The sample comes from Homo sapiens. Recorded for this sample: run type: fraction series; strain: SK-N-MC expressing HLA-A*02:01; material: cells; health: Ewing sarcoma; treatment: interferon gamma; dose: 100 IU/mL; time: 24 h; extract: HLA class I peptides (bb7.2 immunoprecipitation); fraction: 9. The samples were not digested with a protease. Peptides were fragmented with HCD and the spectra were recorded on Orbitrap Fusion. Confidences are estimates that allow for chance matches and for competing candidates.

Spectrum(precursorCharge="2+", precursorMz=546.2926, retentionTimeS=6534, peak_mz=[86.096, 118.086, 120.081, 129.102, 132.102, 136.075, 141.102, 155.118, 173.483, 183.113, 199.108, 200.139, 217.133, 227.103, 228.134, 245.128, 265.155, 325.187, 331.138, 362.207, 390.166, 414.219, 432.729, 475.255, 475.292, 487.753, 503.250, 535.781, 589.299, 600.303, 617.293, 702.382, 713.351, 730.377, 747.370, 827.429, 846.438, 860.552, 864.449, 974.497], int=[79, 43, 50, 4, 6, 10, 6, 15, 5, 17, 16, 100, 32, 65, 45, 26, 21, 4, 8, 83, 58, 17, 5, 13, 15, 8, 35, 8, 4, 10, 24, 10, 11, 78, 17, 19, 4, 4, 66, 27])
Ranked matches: {"NLPEYLPFV": "99%"}
Molecular formula: C54H78N10O14
Theoretical neutral mass: 1090.5699 Da
Error: +0.7 ppm
Share of listed intensity explained: 89%
Protein: Cullin-associated NEDD8-dissociated protein 1 (CAND1, Q86VP6)
Protein positions: 887-895
Fragment annotation:
m/z 118.086: y1 +V
m/z 265.155: y2 +F
m/z 362.207: y3 +P
m/z 475.292: y4 +L
m/z 864.449: y7 +PEY
m/z 228.134: b2 +NL
m/z 325.187: b3 +P
m/z 617.293: b5 +EY
m/z 730.377: b6 +L
m/z 827.429: b7 +P
m/z 974.497: b8 +F
m/z 846.438: y7-18
m/z 713.351: b6-17
m/z 200.139: a2
m/z 589.299: a5
m/z 702.382: a6
m/z 199.108: int. PE-28
m/z 217.133: int. PF-28
m/z 227.103: int. PE
m/z 245.128: int. PF
m/z 390.166: int. PEY
m/z 503.250: int. LPEY
m/z 600.303: int. PEYLP
m/z 747.370: int. PEYLPF
m/z 86.096: Imm-L/I
m/z 120.081: Imm-F
m/z 136.075: Imm-Y